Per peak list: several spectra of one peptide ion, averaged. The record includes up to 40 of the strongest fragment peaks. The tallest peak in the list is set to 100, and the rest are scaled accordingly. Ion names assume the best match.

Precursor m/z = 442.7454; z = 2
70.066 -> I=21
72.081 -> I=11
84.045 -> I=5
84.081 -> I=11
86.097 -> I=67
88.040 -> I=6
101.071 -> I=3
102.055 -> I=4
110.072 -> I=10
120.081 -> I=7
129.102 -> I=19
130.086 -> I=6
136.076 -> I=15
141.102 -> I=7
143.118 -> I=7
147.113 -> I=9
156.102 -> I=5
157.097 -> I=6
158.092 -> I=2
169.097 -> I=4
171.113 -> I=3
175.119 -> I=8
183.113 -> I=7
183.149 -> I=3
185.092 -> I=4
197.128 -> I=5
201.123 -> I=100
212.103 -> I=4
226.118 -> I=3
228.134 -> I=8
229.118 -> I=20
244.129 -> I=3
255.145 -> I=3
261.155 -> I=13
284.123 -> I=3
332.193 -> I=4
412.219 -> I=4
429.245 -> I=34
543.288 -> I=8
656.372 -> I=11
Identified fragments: [(70.066, "Imm-P"), (84.081, "Imm-K-NH3"), (86.097, "Imm-L/I"), (88.040, "a_1"), (129.102, "y_1-H2O"), (130.086, "y_1-NH3"), (141.102, "internal-PA-CO"), (147.113, "y_1"), (169.097, "internal-PA"), (201.123, "a_2"), (212.103, "internal-NP"), (228.134, "internal-LN"), (229.118, "b_2"), (244.129, "y_2-NH3"), (261.155, "y_2"), (332.193, "y_3"), (412.219, "y_4-NH3"), (429.245, "y_4"), (543.288, "y_5"), (656.372, "y_6")]
Best candidate: DILNPANK [firm, 99%]
Modified residues: none
Bonds covered: 6 of 7
From protein: Acetolactate synthase isozyme 3 large subunit (ilvI, P00893)
Protein positions: 164-171
Order not shown by the fragments: D1-I2

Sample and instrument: Sample origin: Escherichia coli. Fragmentation type: HCD.